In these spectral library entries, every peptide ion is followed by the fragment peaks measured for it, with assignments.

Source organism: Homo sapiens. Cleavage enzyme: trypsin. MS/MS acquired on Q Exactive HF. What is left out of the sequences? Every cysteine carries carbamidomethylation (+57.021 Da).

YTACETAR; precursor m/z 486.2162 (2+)
89.07 10, 91.06 17,
115.09 12, 119.05 12,
133.04 51 immonium C(cam), 136.08 999 immonium Y,
145.10 61 TA-CO internal, 147.04 12,
173.09 48 TA internal, 175.09 12,
175.12 71 y1, 192.10 432,
202.09 44, 215.05 12,
215.39 16, 219.11 14,
230.08 36, 232.08 44 AC internal,
237.12 532 a2, 246.16 17 y2,
247.11 227 b2-H2O, 251.15 11,
264.69 12, 265.12 217 b2,
318.15 80 b3-H2O, 318.64 22 y5++,
330.18 14 y3-NH3, 347.20 97 y3,
462.17 15 TACE internal, 476.25 178 y4,
636.28 316 y5, 638.27 15,
707.31 631 y6, 764.33 16,
808.36 193 y7, 818.34 17
Certainty: high